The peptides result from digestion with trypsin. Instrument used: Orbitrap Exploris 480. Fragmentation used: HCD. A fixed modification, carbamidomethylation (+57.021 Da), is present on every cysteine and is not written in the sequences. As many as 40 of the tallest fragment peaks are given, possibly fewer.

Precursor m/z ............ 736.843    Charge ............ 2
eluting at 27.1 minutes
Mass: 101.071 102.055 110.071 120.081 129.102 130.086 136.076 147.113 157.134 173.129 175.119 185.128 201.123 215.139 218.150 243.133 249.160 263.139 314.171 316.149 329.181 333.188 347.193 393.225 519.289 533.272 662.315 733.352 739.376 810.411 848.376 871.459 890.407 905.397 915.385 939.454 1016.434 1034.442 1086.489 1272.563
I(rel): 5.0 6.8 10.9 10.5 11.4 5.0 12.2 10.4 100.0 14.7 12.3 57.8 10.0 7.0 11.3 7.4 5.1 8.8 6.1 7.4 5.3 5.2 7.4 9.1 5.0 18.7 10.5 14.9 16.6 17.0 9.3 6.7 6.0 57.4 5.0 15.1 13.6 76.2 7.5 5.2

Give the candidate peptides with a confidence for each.
SLDAM(+15.99)EAGYSVGTR [0.90]

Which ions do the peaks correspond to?
175.119: y1, 333.188: y3, 519.289: y5, 739.376: y7, 810.411: y8, 939.454: y9, 1086.489: y10, 1272.563: y12, 201.123: b2, 316.149: b3, 173.129: a2, 102.055: Imm-E, 136.076: Imm-Y

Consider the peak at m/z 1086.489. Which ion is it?
You are looking at y10 at m/z 1086.489, which corresponds to the last 10 residues (MEAGYSVGTR), charge 1+.

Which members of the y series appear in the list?
y1, y3, y5, y7, y8, y9, y10 and y12.

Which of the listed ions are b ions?
b2 and b3.

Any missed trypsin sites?
Zero missed sites.